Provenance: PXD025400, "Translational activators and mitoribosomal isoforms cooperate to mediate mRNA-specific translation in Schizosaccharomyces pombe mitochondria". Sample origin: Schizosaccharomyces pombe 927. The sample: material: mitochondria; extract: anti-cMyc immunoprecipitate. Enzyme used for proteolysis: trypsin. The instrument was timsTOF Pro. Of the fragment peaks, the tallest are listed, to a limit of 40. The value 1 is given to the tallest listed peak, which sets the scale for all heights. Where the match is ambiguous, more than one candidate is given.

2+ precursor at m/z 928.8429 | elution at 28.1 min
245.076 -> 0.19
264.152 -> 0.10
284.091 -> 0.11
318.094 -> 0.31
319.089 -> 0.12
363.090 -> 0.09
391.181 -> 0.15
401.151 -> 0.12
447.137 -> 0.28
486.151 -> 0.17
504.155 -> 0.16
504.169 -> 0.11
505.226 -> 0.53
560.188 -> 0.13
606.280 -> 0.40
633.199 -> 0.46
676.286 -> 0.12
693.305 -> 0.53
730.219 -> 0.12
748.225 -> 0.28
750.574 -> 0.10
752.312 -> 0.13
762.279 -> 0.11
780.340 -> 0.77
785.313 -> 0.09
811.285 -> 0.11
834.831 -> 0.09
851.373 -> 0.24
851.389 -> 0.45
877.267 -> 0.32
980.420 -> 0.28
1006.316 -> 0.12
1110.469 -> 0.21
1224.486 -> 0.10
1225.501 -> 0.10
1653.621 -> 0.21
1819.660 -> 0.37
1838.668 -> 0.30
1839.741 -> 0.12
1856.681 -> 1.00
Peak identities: 245.08 is int DE | 318.09 is b3 | 391.18 is y3 | 447.14 is b4 | 486.15 is b5-H2O | 504.16 is b5 | 505.23 is y4 | 606.28 is y5 | 633.20 is b6 | 676.29 is y6-NH3 | 693.31 is y6 | 730.22 is b7-H2O | 748.23 is b7 | 780.34 is y7 | 851.37 is y8 | 877.27 is b8 | 980.42 is y9 | 1006.32 is b9 | 1224.49 is y11 | 1856.68 is prec
Assignment: SDDEGEDEEASSTNEDK
How sure: 99%
Mods: none
Elemental formula: C69H105N19O41
Precursor mass error: -0.2 ppm
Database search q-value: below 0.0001
Order not shown by the fragments: S1-D3, E15-K17